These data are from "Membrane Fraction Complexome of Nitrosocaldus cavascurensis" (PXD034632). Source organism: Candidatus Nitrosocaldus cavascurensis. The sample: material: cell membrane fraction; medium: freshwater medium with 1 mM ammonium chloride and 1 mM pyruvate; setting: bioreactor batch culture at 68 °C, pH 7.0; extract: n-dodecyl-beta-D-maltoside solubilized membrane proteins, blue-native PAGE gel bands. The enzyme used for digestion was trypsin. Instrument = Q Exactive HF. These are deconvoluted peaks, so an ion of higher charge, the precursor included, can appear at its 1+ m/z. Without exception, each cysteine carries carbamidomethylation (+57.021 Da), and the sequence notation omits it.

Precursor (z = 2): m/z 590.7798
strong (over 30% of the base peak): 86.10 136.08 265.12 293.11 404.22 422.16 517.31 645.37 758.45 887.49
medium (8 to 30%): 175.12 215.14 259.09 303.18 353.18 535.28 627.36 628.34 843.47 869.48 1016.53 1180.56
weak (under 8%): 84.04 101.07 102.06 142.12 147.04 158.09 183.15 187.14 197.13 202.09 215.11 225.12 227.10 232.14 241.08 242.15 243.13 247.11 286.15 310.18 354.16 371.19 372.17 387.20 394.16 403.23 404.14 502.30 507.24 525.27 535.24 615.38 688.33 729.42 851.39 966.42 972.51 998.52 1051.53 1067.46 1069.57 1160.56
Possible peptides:
  ITDYYTNYK [very strong]
Elemental formula: C55H77N11O18
Monoisotopic mass: 1179.5448 Da
Precursor error: +0.2 ppm
Intensity explained: 18%
Backbone bonds with an ion: 6 of 8
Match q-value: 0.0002
Source protein: K(+)-insensitive pyrophosphate-energized proton pump (hppA, A0A2K5AQX4)
Protein's organism: Candidatus Nitrosocaldus
Order not shown by the fragments: T6-N7, Y8-K9
Identified fragments: immonium L/I (86.10); immonium Y (136.08); a2 (187.14); b2-H2O (197.13); b2 (215.14); y2 (310.18); y4 (525.27); y5 (688.33); y6 (851.39); y7 (966.42); y8 (1067.46); parent (1180.56)